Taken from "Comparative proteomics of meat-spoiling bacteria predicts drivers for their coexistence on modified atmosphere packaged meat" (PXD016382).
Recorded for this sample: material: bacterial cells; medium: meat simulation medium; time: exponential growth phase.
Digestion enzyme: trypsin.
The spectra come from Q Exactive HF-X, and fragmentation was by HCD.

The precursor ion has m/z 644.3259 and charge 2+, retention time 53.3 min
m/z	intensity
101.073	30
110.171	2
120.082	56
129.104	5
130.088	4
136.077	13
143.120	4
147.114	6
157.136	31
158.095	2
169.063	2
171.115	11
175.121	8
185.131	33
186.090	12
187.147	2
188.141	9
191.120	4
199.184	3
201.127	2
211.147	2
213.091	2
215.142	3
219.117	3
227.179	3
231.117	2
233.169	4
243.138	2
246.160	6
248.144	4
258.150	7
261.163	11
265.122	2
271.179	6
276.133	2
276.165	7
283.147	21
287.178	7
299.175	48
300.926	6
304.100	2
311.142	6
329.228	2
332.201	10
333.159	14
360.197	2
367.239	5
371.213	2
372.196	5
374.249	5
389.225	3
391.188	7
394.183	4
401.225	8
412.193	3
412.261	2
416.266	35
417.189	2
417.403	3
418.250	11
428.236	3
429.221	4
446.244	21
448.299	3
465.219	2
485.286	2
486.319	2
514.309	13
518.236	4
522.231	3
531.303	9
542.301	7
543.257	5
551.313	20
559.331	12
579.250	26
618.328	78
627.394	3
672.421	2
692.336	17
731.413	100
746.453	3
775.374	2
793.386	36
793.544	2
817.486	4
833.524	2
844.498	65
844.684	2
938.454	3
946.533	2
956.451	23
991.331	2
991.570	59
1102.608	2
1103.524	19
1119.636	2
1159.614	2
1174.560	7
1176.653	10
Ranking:
- LAFYTLGMDEK, near certain, 99%
Molecular formula: C59H90N12O18S
Theoretical neutral mass: 1286.6217 Da
Precursor error: +12.1 ppm
Bonds covered: 9 of 10
Annotation: 120.082 -> immonium F, 129.104 -> y1-H2O, 130.088 -> y1-NH3, 136.077 -> immonium Y, 147.114 -> y1, 157.136 -> a2, 185.131 -> b2, 258.150 -> y2-H2O, 304.100 -> internal GMD, 332.201 -> b3, 391.188 -> y3, 394.183 -> internal FYT-H2O, 412.193 -> internal FYT, 522.231 -> y4, 543.257 -> y9-H2O^2+, 579.250 -> y5, 692.336 -> y6, 775.374 -> y7-H2O, 793.386 -> y7, 956.451 -> y8, 1103.524 -> y9, 1174.560 -> y10